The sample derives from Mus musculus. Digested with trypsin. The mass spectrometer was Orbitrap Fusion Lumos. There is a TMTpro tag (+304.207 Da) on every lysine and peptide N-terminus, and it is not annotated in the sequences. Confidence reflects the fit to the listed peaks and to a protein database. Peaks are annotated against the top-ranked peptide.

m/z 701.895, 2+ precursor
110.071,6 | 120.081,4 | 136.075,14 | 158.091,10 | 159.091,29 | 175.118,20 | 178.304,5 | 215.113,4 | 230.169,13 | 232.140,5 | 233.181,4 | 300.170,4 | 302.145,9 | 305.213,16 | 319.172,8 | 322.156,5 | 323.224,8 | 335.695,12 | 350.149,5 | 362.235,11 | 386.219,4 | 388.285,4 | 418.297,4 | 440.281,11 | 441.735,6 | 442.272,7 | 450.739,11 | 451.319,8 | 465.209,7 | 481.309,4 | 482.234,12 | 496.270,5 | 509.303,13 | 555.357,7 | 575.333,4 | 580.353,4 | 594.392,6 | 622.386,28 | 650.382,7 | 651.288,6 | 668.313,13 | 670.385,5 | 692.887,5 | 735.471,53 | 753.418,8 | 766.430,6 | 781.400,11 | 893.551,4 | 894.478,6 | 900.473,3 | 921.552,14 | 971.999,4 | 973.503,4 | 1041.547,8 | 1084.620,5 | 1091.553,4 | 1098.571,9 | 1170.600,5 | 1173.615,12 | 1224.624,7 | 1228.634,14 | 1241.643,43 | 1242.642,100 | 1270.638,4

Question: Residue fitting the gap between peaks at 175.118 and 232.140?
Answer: The gap is 57.022, which matches glycine (G), residue mass 57.021.

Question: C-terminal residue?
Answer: Arginine, R.

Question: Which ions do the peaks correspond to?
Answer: {"175.118": "y(1)", "232.140": "y(2)", "319.172": "y(3)", "482.234": "y(4)", "668.313": "y(5)", "781.400": "y(6)", "894.478": "y(7)", "1041.547": "y(8)", "362.235": "b(1)", "509.303": "b(2)", "622.386": "b(3)", "735.471": "b(4)", "921.552": "b(5)", "1084.620": "b(6)", "158.091": "y(1)-NH3", "215.113": "y(2)-NH3", "302.145": "y(3)-NH3", "465.209": "y(4)-NH3", "651.288": "y(5)-NH3", "481.309": "a(2)", "594.392": "a(3)", "893.551": "a(5)", "692.887": "prec-H2O++", "300.170": "int LW", "322.156": "int WY-CO", "350.149": "int WY", "120.081": "Imm-F", "136.075": "Imm-Y", "159.091": "Imm-W", "305.213": "tag ion"}

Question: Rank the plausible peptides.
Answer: GFLLWYSGR
Chance of being right: 0.99

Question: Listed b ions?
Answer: b1, b2, b3, b4, b5 and b6.

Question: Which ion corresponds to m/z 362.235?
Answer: The annotation at m/z 362.235 is b(1), which stands for the first residue (G), charge 1+.